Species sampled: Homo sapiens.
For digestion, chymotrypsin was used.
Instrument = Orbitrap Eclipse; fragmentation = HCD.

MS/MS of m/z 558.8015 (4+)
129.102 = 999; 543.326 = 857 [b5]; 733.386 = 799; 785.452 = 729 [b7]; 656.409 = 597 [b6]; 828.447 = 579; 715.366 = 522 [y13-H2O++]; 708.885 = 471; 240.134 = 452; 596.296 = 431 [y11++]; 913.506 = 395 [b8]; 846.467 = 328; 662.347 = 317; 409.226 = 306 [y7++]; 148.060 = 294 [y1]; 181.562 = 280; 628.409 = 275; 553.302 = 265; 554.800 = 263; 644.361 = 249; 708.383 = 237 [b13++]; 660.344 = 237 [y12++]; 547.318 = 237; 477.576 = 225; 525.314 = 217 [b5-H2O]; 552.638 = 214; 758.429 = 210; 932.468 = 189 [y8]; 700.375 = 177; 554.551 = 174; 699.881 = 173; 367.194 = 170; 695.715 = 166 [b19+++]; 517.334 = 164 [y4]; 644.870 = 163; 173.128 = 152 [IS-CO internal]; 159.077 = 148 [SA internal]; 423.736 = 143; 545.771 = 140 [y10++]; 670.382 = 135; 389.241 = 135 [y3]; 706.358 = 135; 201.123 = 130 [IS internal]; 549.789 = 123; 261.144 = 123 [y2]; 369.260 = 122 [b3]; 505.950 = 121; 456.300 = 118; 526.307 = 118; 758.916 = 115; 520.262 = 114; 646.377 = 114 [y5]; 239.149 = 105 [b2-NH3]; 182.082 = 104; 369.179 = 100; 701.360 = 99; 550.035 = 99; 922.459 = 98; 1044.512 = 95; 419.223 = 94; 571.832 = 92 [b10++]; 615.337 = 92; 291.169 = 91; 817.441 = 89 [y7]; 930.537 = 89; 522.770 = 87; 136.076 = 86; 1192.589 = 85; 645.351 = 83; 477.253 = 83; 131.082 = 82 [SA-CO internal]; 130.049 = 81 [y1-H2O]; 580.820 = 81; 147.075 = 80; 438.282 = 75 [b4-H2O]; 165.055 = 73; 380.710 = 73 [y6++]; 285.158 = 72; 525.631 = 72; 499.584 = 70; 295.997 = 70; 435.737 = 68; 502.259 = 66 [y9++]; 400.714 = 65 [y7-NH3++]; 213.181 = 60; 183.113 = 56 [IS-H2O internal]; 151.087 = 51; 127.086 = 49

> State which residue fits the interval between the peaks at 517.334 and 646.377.
The gap amounts to 129.043; the matching residue is glutamate (E) at residue mass 129.043.

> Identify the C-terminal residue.
Glutamate [E].

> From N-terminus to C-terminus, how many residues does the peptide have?
Number of residues: 20.

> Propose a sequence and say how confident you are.
RVISSIEQKTSADGNEKKIE (prob. 0.99)